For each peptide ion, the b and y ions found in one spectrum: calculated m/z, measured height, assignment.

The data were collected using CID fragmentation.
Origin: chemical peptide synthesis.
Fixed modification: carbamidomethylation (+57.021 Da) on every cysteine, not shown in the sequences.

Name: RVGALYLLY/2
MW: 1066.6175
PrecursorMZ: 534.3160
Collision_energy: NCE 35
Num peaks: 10
182.081 15 y1
295.165 11 y2
387.237 22 b7²⁺
408.249 3 y3
443.779 100 b8²⁺
497.319 3 b5
571.313 2 y4
660.383 6 b6
773.467 32 b7
886.551 44 b8

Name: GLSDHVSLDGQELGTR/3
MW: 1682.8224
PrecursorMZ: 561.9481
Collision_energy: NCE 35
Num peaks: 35
171.113 2 b2
175.119 3 y1
258.145 1 b3
276.167 6 y2
288.161 3 y5²⁺
333.188 100 y3
352.190 5 y6²⁺
373.172 1 b4
380.701 8 y7²⁺
405.211 5 b8²⁺
438.215 7 y8²⁺
446.272 83 y4
462.725 20 b9²⁺
491.235 12 b10²⁺
494.757 6 y9²⁺
510.231 2 b5
538.273 8 y10²⁺
555.265 18 b11²⁺
575.315 63 y5
587.807 3 y11²⁺
609.299 7 b6
619.786 68 b12²⁺
676.328 88 b13²⁺
696.331 17 b7
703.373 8 y6
704.839 9 b14²⁺
755.363 7 b15²⁺
757.366 38 y14²⁺
760.395 10 y7
809.415 16 b8
875.422 6 y8
924.442 16 b9
981.464 5 b10
1109.522 4 b11
1238.565 2 b12

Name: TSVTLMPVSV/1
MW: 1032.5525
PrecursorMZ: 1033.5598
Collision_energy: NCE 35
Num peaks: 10
401.239 100 y4
502.287 8 b5
532.280 51 y5
633.328 62 b6
645.364 8 y6
730.380 7 b7
746.412 11 y7
829.449 31 b8
845.480 5 y8
916.481 35 b9

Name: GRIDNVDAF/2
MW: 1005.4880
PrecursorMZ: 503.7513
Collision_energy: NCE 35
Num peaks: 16
166.086 38 y1
214.130 2 b2
237.123 17 y2
327.214 1 b3
328.180 2 b6²⁺
352.150 12 y3
385.693 4 b7²⁺
421.212 76 b8²⁺
442.241 4 b4
451.219 4 y4
475.241 2 y8²⁺
556.284 8 b5
565.262 1 y5
655.352 31 b6
770.379 33 b7
841.416 100 b8

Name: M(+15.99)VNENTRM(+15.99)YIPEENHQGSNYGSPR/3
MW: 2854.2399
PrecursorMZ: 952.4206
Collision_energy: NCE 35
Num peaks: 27
416.225 3 y4
551.755 12 y10²⁺
579.289 6 y5
586.247 3 b9²⁺
608.776 12 y11²⁺
673.298 6 y12²⁺
693.331 6 y6
780.363 9 y7
786.345 100 y14²⁺
820.358 3 b13²⁺
837.385 41 y8
842.887 9 y15²⁺
861.388 6 b7
877.380 3 b14²⁺
924.419 6 y16²⁺
965.444 24 y9
1008.424 3 b8
1009.938 18 b16²⁺
1102.502 6 y10
1171.487 3 b9
1216.545 9 y11
1220.518 26 b20²⁺
1249.029 6 b21²⁺
1284.571 38 b10
1292.545 6 b22²⁺
1305.075 6 y22²⁺
1571.683 21 y14

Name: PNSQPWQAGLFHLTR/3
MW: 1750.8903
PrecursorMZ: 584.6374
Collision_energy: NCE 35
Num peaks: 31
212.103 8 b2
263.658 3 y4²⁺
276.167 2 y2
299.135 6 b3
337.193 4 y5²⁺
389.251 6 y3
393.735 2 y6²⁺
422.245 5 y7²⁺
427.194 13 b4
457.764 6 y8²⁺
521.793 3 y9²⁺
524.246 3 b5
526.310 15 y4
614.833 4 y10²⁺
663.359 100 y11²⁺
673.378 13 y5
682.331 5 b12²⁺
710.326 4 b6
727.389 6 y12²⁺
738.873 3 b13²⁺
770.905 46 y13²⁺
786.462 4 y6
789.397 3 b14²⁺
827.926 18 y14²⁺
838.384 2 b7
843.484 10 y7
909.421 1 b8
914.521 10 y8
966.443 4 b9
1042.579 4 y9
1079.527 1 b10

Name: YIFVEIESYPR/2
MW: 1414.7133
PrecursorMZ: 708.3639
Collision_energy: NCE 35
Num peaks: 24
272.172 24 y2
277.155 18 b2
326.158 7 y5²⁺
382.701 1 y6²⁺
424.223 20 b3
435.235 34 y3
447.222 2 y7²⁺
496.756 9 y8²⁺
522.267 35 y4
523.292 40 b4
570.290 28 y9²⁺
626.832 6 y10²⁺
651.310 100 y5
652.334 56 b5
764.394 30 y6
765.418 28 b6
893.436 53 y7
894.461 37 b7
981.493 19 b8
992.505 27 y8
1139.573 69 y9
1144.556 12 b9
1241.609 2 b10
1252.657 8 y10

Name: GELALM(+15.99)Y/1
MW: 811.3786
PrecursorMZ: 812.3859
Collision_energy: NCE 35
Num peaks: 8
300.155 6 b3
329.117 20 y2
371.193 7 b4
442.201 29 y3
484.277 30 b5
513.238 14 y4
626.322 26 y5
631.312 100 b6

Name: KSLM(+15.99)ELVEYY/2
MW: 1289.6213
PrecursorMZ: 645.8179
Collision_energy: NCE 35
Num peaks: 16
182.081 3 y1
329.218 2 b3
345.145 39 y2
409.228 1 b7²⁺
474.187 27 y3
476.254 4 b4
555.281 53 b9²⁺
573.255 9 y4
605.296 6 b5
686.340 2 y5
718.380 14 b6
815.382 3 y6
817.449 61 b7
946.491 100 b8
962.418 2 y7
1109.555 54 b9